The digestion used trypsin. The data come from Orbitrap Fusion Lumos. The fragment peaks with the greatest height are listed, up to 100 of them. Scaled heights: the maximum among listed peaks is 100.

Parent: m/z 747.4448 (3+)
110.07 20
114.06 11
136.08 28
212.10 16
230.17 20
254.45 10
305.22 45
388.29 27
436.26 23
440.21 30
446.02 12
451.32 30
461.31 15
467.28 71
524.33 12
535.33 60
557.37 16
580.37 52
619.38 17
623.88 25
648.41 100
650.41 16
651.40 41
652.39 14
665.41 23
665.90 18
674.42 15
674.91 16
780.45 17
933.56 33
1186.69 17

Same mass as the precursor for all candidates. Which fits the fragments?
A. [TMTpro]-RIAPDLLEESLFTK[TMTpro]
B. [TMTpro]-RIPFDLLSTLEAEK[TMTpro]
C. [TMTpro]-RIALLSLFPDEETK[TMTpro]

Candidate B, [TMTpro]-RIPFDLLSTLEAEK[TMTpro].

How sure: confident
Peak identities:
305.22 tag ion
451.32 y1
461.31 b1
467.28 b5++
557.37 b2-NH3
580.37 y2
623.88 b8++
651.40 y3
665.41 b9-H2O++
665.90 b9-NH3++
780.45 y4
933.56 b5